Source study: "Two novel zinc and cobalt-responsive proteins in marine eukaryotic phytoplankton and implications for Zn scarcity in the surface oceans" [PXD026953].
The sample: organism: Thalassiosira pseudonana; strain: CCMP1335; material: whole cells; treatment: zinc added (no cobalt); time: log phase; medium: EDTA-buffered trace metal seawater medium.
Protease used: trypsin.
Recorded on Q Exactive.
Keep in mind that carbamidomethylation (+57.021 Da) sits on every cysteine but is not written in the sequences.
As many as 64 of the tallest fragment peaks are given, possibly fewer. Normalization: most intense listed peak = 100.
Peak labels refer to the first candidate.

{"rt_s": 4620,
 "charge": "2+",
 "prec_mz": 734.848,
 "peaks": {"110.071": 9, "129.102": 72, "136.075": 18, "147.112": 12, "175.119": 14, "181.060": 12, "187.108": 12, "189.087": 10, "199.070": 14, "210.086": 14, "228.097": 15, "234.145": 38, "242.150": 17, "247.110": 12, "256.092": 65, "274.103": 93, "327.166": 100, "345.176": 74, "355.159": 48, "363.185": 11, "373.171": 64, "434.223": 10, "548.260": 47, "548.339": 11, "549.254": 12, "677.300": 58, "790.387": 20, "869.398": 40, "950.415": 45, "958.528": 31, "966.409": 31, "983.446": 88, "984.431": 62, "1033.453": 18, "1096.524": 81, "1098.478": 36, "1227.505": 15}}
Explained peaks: {"147.112": "y1+ +K", "234.145": "y2+ +S", "363.185": "y3+ +E", "434.223": "y4+ +A", "869.398": "y8+", "983.446": "y9+ +N", "1096.524": "y10+ +I", "274.103": "b3+ +ESG", "373.171": "b4+ +V", "129.102": "y1-H2O+", "345.176": "y3-H2O+", "966.409": "y9-NH3+", "199.070": "b2-H2O+", "256.092": "b3-H2O+", "355.159": "b4-H2O+", "189.087": "a2+"}
ID: ESGVINSSNFAESK, high
Modifications: none | Intensity explained: 57% | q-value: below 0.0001 | Precursor neutral mass: 1467.681 Da | Residues whose order the peaks leave open: E1-G3, S7-F10